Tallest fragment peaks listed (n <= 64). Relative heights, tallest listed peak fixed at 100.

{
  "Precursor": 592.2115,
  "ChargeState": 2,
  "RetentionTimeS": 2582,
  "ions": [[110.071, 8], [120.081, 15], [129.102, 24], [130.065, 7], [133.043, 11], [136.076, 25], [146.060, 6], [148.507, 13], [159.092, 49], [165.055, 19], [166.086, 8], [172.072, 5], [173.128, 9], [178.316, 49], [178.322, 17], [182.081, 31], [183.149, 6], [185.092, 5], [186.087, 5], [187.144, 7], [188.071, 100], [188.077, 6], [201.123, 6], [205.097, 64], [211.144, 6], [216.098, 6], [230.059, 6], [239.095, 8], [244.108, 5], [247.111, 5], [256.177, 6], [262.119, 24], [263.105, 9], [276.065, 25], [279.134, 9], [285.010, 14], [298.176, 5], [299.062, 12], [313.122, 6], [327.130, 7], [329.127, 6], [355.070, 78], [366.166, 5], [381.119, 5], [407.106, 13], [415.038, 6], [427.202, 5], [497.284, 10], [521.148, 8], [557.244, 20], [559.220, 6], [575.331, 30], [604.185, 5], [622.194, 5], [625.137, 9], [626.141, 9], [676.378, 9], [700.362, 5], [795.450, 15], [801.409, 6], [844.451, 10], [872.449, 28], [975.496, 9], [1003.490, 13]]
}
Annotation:
205.097: y1
262.119: y2
276.065: b2
407.106: b3
521.148: b4
622.194: b5
244.108: y2-18
604.185: b5-18
133.043: a1
159.092: imm W
Proposed sequence: C(cam)DMNTENGGW
Reliability: near certain
Next best: n/a
Modifications: carbamidomethylation on C1
Molecular formula: C46H66N14O19S2
Theoretical neutral mass: 1182.4070 Da
Cleavages seen: 6 of 9
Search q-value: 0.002
Protein: Fibrinogen beta chain (FGB, P02675)
Order taken from the database: C1-D2, E6-G8

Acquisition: Source organism: Homo sapiens. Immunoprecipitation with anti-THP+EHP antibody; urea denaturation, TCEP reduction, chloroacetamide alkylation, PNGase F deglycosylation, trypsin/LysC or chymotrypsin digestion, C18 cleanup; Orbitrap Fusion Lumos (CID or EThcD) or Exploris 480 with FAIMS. Conditions of this sample: method: Orbitrap Fusion Lumos, chymotrypsin digest, EThcD. Peptides were produced with chymotrypsin as the protease. The technique used to fragment the peptides was HCD.